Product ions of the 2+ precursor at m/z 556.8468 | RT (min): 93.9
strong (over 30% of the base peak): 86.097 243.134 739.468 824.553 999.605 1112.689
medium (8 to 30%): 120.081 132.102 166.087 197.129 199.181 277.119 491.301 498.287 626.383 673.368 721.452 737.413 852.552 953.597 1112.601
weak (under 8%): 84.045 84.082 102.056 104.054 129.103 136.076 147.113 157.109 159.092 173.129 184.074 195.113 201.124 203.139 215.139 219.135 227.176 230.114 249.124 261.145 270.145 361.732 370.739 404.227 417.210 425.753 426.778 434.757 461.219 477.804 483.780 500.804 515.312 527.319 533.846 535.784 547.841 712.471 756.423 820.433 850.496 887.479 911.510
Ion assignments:
m/z 132.102: y1
m/z 261.145: y2
m/z 498.287: b4
m/z 626.383: b5
m/z 739.468: b6
m/z 852.552: b7
m/z 426.778: b7(2+)
m/z 491.301: b8(2+)
m/z 243.134: y2-H2O
m/z 721.452: b6-H2O
m/z 824.553: a7
m/z 547.841: precursor-H2O(2+)
m/z 1112.689: precursor
m/z 84.045: Imm-E-H2O
m/z 84.082: Imm-K-NH3
m/z 86.097: Imm-L/I
m/z 102.056: Imm-E
m/z 104.054: Imm-M
Shortlist:
* RPLMKLLEI	confident, 99%
Mods: none
Explained intensity: 61%
Bond coverage: 5 of 8
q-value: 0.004
From protein: Polyisoprenoid diphosphate/phosphate phosphohydrolase PLPP6 (PLPP6, Q8IY26)
Order taken from the database: R1-M4

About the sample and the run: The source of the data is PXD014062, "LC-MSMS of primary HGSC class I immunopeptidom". The biological material was derived from Homo sapiens. Conditions of this sample: material: ovarian tumor tissue; clinical group: high-grade serous ovarian carcinoma; extract: MHC class I immunoprecipitated peptides (W6/32). The workflow contained no protease digestion step. Mass spectrometer used: Q Exactive HF.